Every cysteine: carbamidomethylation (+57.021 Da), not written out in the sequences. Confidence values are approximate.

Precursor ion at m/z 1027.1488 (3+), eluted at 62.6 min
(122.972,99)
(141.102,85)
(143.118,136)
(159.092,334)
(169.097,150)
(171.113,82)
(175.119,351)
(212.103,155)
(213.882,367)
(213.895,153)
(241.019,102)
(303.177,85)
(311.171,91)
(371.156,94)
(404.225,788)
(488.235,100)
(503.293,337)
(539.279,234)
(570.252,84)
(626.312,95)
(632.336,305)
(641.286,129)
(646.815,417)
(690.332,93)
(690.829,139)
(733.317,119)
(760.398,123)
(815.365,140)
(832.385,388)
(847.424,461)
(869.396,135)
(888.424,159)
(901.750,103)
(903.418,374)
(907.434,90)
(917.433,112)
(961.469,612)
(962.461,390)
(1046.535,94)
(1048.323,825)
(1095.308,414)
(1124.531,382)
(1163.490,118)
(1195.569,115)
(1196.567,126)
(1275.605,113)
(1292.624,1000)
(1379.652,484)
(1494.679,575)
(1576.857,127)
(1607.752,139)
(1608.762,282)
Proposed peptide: AVSTEMNVAGDSPNVLDSPAYNSQEVTQR
Confidence: 99%
PTMs: none
Molecular formula: C127H203N37O50S
Monoisotopic mass: 3078.4200 Da
Intensity explained: 68%
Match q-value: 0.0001
Taxon: Mus musculus
Peak assignments:
175.12	y1
303.18	y2
404.23	y3
503.29	y4
632.34	y5
760.40	y6
847.42	y7
961.47	y8
1124.53	y9
1195.57	y10
1292.62	y11
646.82	y11++
1379.65	y12
690.33	y12++
1494.68	y13
1607.75	y14
171.11	b2
488.24	b5
733.32	b7
832.39	b8
903.42	b9
1275.61	y11-NH3
815.37	b8-NH3
143.12	a2
141.10	internal-PA-CO
169.10	internal-PA
212.10	internal-PN
311.17	internal-PNV
371.16	internal-DSPA
539.28	internal-PNVLD
626.31	internal-PNVLDS
690.83	y12++ isotope
1196.57	y10 isotope

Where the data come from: Species of origin: Mus musculus. Biotinylated synthetic RNA baits (A or m6A) on streptavidin-agarose incubated with mHippoE-2 cell lysate, washed at least five times, eluted with free biotin; LC-MS/MS on Q Exactive HF. Sample details: strain: mHippoE-2; material: hippocampal cell line lysate; extract: RNA pulldown, streptavidin-agarose, biotin elution. Enzyme used for proteolysis: trypsin. The instrument in this experiment was Q Exactive HF.